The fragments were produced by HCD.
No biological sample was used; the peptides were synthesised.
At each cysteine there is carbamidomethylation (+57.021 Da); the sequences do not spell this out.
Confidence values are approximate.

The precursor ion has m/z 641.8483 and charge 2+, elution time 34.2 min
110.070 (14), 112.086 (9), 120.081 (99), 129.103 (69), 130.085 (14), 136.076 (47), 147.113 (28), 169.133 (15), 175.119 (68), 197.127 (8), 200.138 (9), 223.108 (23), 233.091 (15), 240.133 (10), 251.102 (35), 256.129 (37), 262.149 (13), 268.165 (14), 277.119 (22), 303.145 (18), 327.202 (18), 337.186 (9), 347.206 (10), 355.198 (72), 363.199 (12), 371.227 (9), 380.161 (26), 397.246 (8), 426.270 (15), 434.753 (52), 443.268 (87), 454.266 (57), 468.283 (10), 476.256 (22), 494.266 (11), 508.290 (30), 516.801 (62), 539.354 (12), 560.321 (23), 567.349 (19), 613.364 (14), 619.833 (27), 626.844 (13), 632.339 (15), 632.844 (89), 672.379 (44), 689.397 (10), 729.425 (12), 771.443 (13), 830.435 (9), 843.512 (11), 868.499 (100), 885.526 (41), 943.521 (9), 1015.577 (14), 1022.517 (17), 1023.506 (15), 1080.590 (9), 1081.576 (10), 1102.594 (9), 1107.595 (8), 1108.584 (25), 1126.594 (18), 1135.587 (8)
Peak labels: 175.12 (y1), 262.15 (y2), 363.20 (y3), 689.40 (y6), 885.53 (y8), 443.27 (y8^2+), 516.80 (y9^2+), 560.32 (y10^2+), 251.10 (b2), 1108.58 (b10), 672.38 (y6-NH3), 771.44 (y7-NH3), 868.50 (y8-NH3), 434.75 (y8-NH3^2+), 1015.58 (y9-NH3), 508.29 (y9-NH3^2+), 1102.59 (y10-NH3), 233.09 (b2-H2O), 380.16 (b3-H2O), 223.11 (a2), 1080.59 (a10), 632.84 (parent-H2O^2+), 169.13 (int PV-CO), 197.13 (int PV), 112.09 (R-NH3 immonium), 120.08 (F immonium), 136.08 (Y immonium)
Best candidate: YSFPVGLRTSR (confidence 99%)
Modified residues: none | Chemical formula: C58H91N17O16 | Monoisotopic mass: 1281.6830 Da | Error: -0.7 ppm | Bonds covered: 7 of 10 | Measured neutral mass: 1281.682 Da | Residues whose order the peaks leave open: P4-V5, G6-R8